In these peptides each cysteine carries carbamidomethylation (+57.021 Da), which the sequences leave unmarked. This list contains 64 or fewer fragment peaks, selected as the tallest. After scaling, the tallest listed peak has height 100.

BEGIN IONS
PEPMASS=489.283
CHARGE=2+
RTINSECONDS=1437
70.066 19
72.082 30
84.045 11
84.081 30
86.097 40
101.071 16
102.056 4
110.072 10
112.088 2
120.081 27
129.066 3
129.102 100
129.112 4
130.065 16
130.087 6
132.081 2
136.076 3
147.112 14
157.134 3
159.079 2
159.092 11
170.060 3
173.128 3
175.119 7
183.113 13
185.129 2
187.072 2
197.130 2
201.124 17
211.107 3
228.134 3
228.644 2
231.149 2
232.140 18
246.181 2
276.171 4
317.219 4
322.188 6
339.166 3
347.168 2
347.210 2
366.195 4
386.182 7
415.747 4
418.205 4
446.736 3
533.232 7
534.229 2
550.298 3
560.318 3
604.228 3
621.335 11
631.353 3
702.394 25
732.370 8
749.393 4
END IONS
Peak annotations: 72.082 immonium V | 84.081 immonium K-NH3 | 120.081 immonium F | 129.102 y1-H2O | 130.087 y1-NH3 | 147.112 y1 | 159.092 immonium W | 246.181 y2 | 276.171 b2 | 317.219 y3 | 347.210 b3 | 386.182 internal-AAGW | 415.747 y8²⁺ | 560.318 y5 | 631.353 y6 | 702.394 y7
Best candidate: FKAAGWAVK
Confidence in the match: 99%
Mods: none; Molecular formula: C48H72N12O10; Calculated mass: 976.5494 Da; Matched intensity: 50%; Bonds covered: 7 of 8; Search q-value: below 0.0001; Organism: Caulobacter vibrioides; Order not shown by the fragments: G5-W6

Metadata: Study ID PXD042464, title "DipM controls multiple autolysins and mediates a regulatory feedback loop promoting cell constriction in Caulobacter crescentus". Organism of origin: Caulobacter vibrioides. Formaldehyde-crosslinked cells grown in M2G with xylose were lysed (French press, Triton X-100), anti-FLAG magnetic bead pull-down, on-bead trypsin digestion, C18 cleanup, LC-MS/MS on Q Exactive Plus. Conditions of this sample: strain: NA1000 derivative; material: cells; extract: anti-FLAG co-immunoprecipitation after formaldehyde crosslinking. Proteins were subjected to digestion with trypsin. These are HCD spectra acquired on Q Exactive Plus.